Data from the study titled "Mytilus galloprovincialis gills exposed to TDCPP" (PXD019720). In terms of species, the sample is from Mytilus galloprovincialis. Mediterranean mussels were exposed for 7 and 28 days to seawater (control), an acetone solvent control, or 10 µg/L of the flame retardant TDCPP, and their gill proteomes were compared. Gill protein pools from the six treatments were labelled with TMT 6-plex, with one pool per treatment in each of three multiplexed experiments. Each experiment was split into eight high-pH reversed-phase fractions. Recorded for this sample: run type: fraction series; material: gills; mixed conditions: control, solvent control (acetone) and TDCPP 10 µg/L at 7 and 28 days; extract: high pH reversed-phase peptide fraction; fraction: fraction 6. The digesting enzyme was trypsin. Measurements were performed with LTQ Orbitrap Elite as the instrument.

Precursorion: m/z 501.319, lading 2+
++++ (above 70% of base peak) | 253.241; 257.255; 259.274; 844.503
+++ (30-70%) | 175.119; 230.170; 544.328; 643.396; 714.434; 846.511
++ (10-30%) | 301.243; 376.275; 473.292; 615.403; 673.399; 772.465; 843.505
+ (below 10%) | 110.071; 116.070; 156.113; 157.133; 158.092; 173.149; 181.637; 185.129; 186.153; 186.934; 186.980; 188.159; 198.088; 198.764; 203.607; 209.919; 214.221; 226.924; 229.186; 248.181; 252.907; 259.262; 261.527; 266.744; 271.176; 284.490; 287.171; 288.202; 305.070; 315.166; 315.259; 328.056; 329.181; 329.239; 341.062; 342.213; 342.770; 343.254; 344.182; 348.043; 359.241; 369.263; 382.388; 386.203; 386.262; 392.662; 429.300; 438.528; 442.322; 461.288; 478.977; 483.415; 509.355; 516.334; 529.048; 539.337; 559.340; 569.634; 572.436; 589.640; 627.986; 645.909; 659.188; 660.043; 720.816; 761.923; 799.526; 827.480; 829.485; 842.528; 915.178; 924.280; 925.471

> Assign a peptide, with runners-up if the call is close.
[TMT6plex]-VGSAVALR (0.99)

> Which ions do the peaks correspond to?
y1-NH3 158.092
y1 175.119
whole tag 230.170
y2-NH3 271.176
y2 288.202
a1 301.243
internal GSAV 315.166
internal SAVA 329.181
b1 329.239
y3-NH3 342.213
y3 359.241
b2 386.262
b3 473.292
a4 516.334
b4 544.328
a5 615.403
b5 643.396
y7 673.399
b6 714.434

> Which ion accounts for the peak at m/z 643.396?
m/z 643.396 is b5: the first 5 residues (VGSAV), charge 1+.